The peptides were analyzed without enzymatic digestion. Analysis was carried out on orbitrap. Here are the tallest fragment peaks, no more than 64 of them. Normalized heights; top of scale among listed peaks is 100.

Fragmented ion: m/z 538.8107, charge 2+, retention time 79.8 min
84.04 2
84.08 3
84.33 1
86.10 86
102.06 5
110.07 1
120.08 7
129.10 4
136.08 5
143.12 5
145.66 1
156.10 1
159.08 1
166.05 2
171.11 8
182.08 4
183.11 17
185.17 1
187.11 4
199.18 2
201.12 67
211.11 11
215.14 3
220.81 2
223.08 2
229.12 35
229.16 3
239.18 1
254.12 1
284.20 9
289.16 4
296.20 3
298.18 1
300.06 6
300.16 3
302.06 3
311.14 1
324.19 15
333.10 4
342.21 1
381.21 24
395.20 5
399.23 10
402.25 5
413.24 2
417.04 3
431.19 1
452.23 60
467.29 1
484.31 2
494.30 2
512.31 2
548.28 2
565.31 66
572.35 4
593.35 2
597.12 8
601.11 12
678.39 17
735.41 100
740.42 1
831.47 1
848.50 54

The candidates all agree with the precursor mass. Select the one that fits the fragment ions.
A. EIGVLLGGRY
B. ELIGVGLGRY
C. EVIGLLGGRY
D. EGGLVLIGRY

Candidate C.

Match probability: 0.99
Peak annotations: y7 at 735.41, immonium L/I at 86.10, a2 at 201.12, y5 at 565.31, y4 at 452.23, y8 at 848.50, b2 at 229.12, b4-H2O at 381.21, y6 at 678.39, b3-H2O at 324.19, b2-H2O at 211.11, b4 at 399.23, internal-IGL at 284.20, internal-IG at 171.11, a1 at 102.06, internal-IG-CO at 143.12, y3 at 395.20, immonium Y at 136.08, y1 at 182.08, b5 at 512.31, immonium E-H2O at 84.04, b5-H2O at 494.30, y5-NH3 at 548.28, a5 at 484.31, b3 at 342.21, y8-NH3 at 831.47